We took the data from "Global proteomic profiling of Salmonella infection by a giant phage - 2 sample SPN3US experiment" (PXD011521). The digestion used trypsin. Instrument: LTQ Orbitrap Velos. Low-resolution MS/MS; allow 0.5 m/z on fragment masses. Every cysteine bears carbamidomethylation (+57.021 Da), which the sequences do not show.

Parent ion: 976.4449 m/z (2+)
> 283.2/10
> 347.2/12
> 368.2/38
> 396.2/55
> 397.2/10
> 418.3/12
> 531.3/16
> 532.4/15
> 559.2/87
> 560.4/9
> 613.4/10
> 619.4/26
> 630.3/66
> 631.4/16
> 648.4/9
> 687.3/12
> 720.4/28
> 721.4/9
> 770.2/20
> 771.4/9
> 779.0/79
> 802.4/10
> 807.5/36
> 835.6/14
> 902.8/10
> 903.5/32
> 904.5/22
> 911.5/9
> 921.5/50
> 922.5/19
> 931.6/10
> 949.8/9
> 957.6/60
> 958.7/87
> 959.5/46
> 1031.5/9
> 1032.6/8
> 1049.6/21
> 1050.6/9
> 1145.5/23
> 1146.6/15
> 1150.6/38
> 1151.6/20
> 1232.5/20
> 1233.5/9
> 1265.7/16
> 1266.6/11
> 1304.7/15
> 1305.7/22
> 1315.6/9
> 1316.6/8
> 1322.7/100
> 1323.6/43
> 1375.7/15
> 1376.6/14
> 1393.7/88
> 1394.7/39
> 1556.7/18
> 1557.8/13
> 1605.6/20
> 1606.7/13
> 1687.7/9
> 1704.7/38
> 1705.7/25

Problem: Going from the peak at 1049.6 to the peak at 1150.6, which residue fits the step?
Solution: Subtraction gives 101.0, which matches the residue mass of threonine (T) (101.0).

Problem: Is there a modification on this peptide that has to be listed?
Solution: Yes, it is modified: cyclisation to pyroglutamate on the N-terminus.

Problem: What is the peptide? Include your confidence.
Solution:
  [-17.0265]-QGNIYAGDTQNSTSNAVTK, 0.99

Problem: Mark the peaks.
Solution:
- y(13), 1322.7
- y(14), 1393.7
- b(5), 559.2
- y(15) 2+, 779.0
- b(6), 630.3
- b(4), 396.2
- y(9), 921.5
- y(13) M+1, 1323.6
- y(14) M+1, 1394.7
- a(4), 368.2
- b(17), 1704.7
- y(11), 1150.6
- y(8), 807.5
- b(9), 903.5
- y(7), 720.4
- y(6), 619.4
- b(17) M+1, 1705.7
- b(11), 1145.5
- y(10), 1049.6
- b(16), 1605.6
- b(12), 1232.5
- y(11) M+1, 1151.6
- y(9) M+1, 922.5
- y(15), 1556.7
- y(12), 1265.7
- b(6) M+1, 631.4
- a(5), 531.3
- y(13)-H2O, 1304.7
- b(11) M+1, 1146.6
- y(14)-H2O, 1375.7
- y(16) 2+, 835.6
- y(14)-H2O M+1, 1376.6
- b(16) M+1, 1606.7
- y(15) M+1, 1557.8
- y(4), 418.3
- b(7), 687.3
- y(3), 347.2
- y(12) M+1, 1266.6
- b(8), 802.4
- b(3), 283.2
- b(6)-NH3, 613.4
- b(4) M+1, 397.2
- b(17)-NH3, 1687.7
- b(10), 1031.5
- b(13)-H2O, 1315.6
- b(5) M+1, 560.4
- y(7) M+1, 721.4
- b(12) M+1, 1233.5
- y(10) M+1, 1050.6

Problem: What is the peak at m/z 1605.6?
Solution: The annotation at m/z 1605.6 is b(16), which stands for the first 16 residues (QGNIYAGDTQNSTSNA), charge 1+.

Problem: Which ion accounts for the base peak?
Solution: Ion: y(13). m/z: 1322.7. Corresponds to the last 13 residues (GDTQNSTSNAVTK), charge 1+.

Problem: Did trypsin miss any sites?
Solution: Count: 0.